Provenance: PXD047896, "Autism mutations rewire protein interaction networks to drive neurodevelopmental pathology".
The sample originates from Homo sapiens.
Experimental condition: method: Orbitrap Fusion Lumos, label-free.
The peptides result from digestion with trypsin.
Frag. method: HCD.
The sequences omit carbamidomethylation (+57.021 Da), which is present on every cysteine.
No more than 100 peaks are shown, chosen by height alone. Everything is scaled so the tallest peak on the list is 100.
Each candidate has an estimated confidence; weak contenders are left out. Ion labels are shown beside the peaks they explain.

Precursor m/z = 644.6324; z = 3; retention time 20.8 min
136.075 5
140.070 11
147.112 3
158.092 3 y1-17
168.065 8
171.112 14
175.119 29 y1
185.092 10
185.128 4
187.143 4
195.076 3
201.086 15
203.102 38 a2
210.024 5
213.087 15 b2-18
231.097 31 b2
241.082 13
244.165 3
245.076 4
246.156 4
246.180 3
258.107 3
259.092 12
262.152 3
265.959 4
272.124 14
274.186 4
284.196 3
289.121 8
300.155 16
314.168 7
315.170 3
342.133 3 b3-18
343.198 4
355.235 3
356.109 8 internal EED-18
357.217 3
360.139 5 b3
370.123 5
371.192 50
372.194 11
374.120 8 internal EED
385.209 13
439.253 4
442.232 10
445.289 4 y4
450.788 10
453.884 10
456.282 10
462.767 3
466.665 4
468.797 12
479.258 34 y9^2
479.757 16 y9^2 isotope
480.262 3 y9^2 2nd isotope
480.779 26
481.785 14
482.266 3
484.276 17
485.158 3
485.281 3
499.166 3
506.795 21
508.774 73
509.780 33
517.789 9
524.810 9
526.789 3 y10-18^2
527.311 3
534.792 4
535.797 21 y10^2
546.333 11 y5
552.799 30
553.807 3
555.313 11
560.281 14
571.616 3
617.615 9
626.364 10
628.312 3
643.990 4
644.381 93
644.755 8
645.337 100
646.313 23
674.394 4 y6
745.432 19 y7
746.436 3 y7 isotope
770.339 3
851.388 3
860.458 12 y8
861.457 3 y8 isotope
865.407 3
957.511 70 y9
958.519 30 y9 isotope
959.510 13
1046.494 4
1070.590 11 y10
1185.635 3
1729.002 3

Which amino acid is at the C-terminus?
Arginine, written R.

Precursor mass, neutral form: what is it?
From (m/z − 1.00728) × 3 we get 1930.875 Da.

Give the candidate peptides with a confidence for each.
1. TEEEEEDLPDAQTAAKR 99%